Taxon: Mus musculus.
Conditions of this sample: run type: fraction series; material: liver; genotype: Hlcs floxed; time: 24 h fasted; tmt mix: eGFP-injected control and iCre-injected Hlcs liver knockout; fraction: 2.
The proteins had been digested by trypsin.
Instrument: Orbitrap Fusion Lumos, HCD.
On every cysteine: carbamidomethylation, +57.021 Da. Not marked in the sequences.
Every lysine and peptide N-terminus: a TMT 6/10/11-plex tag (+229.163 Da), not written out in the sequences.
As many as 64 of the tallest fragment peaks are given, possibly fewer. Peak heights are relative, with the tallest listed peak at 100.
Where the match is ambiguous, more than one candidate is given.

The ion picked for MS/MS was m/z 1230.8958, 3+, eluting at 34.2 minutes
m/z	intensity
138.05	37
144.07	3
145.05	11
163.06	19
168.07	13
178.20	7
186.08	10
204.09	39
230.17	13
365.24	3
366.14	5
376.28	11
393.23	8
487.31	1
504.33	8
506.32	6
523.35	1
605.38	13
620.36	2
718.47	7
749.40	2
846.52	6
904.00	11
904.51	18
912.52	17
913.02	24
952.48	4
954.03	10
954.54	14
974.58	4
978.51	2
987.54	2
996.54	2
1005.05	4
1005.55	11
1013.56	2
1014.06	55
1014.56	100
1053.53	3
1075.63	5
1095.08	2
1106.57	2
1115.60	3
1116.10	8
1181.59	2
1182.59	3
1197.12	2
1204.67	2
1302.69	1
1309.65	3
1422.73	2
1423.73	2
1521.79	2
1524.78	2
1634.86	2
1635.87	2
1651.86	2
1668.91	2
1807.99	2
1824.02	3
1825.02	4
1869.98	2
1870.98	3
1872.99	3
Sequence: YLN(+1864.63)ETQQLTQK isolated at M+2
Certainty: strong, 90%
Elemental formula: C145[13C]8H252N20[15N]2O80; Calculated monoisotopic mass: 3687.6536 Da; Matched intensity: 73%; Cleavages seen: 10 of 10; From protein: Murinoglobulin-1 (Mug1, P28665); Position in protein: 991-1001; Protein's organism: Mus musculus; Observed mass: 3689.666 Da (M+2 peak); Order taken from the database: none
Fragment ions: {"oxonium HexNAc fragment": 138.05, "oxonium HexNAc fragment": 144.07, "oxonium HexNAc-2H2O": 168.07, "oxonium HexNAc-H2O": 186.08, "oxonium HexNAc": 204.09, "cleaved tag": 230.17, "a1": 365.24, "oxonium HexHexNAc": 366.14, "y1": 376.28, "b1": 393.23, "y2-NH3": 487.31, "y2": 504.33, "b2": 506.32, "y3": 605.38, "b3": 620.36, "y4": 718.47, "b4": 749.40, "y5": 846.52, "Y0 2+": 912.52, "Y0 2+ M+1": 913.02, "y6": 974.58, "b6": 978.51, "Y1 2+": 1014.06, "Y1 2+ M+1": 1014.56, "y7": 1075.63, "b7": 1106.57, "Y2 2+": 1115.60, "Y2 2+ M+1": 1116.10, "y8": 1204.67, "b9-H2O": 1302.69, "Y0": 1824.02, "Y0 M+1": 1825.02}